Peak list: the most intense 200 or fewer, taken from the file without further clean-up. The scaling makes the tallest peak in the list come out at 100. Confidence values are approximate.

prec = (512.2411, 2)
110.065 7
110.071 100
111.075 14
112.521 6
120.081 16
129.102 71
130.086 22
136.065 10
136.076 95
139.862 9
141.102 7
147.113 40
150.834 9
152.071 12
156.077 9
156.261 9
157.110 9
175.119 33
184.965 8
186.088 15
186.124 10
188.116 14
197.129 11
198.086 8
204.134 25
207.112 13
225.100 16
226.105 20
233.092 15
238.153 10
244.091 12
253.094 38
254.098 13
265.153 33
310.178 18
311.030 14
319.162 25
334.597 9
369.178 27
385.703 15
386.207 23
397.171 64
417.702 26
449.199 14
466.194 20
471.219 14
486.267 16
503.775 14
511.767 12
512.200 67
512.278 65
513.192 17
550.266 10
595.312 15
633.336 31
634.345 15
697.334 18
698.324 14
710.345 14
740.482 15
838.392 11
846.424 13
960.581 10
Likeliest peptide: ANQDDAVYK (very high, 99%)
Modified residues: none; Molecular formula: C43H66N12O17; Precursor mass error: +0.7 ppm; Bond coverage: 5 of 8; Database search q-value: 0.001; Neutral mass: 1022.468 Da
Identified fragments: y1-H2O+ 129.102; y1-NH3+ 130.086; immonium Y 136.076; y1+ 147.113; b2+ 186.088; y2+ 310.178; y5+ 595.312; y6+ 710.345; y7+ 838.392

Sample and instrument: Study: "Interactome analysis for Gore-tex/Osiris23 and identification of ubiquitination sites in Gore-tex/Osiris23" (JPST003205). Sampled organism(s): Drosophila melanogaster. Experimental condition: strain: Schneider 2 (S2) cells; material: cultured cells; medium: Sf-900II serum-free medium. Digestion enzyme: trypsin.